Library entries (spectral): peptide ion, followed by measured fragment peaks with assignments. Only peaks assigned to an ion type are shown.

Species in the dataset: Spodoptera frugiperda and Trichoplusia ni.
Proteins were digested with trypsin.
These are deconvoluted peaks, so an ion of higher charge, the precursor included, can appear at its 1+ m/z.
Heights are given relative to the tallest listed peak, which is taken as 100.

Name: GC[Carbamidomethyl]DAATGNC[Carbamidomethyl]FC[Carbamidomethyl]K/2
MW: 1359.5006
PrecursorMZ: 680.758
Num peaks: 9
307.14 14 y2
333.09 46 b3
404.12 15 b4
454.22 20 y3
728.29 13 y5
785.31 46 y6
886.36 100 y7
957.40 71 y8
1143.45 45 y10
Confidence: 99%

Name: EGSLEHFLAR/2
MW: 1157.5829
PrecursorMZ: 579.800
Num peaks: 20
120.08 8 imm. F
175.12 18 y1
187.07 6 b2
246.16 16 y2
256.09 15 b3-H2O
274.10 17 b3
322.19 28 y5 2+
359.24 19 y3
377.71 5 y6-H2O 2+
386.71 6 y6 2+
443.25 6 y7 2+
506.31 53 y4
643.37 100 y5
754.39 7 y6-H2O
772.41 74 y6
800.36 4 b7
885.50 18 y7
895.42 5 b8-H2O
972.53 22 y8
1029.55 33 y9
Confidence: 99%